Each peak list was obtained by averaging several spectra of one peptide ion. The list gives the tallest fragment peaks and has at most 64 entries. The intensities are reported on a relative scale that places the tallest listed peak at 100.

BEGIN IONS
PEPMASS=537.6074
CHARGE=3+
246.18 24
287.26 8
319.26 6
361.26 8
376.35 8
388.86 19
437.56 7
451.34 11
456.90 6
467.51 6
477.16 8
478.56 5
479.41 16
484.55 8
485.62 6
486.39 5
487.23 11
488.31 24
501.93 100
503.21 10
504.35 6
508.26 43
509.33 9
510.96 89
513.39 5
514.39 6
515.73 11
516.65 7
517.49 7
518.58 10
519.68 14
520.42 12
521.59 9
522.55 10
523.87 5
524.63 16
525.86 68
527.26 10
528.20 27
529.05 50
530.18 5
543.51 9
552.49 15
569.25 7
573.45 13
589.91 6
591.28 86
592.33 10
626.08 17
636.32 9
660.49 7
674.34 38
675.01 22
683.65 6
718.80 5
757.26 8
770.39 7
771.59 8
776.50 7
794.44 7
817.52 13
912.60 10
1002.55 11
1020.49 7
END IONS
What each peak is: {"246.18": "y2", "361.26": "y3", "376.35": "b1", "388.86": "y7-H2O++", "479.41": "b8-H2O++", "488.31": "b8++", "501.93": "y9-H2O++", "508.26": "y4", "509.33": "y4 isotope", "510.96": "y9++", "520.42": "b3", "543.51": "b9-H2O++", "552.49": "b9++", "573.45": "b4-H2O", "589.91": "y11++", "591.28": "b4", "592.33": "b4 isotope", "626.08": "b10++", "636.32": "y5", "674.34": "b11-H2O++", "683.65": "b11++", "794.44": "y7", "817.52": "b6", "1020.49": "y9"}
Sequence: [+304.2054]-AGSAPEGTQFDAR
Assignment confidence: 99%
Modifications: an iTRAQ 8-plex tag on the N-terminus
Share of listed intensity explained: 56%
Source protein: Eukaryotic initiation factor 4A-1 (EIF4A1, P41376)

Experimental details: Organism: Arabidopsis thaliana. Fragmentation | CID. The fragment scans are low resolution (about ±0.5 m/z).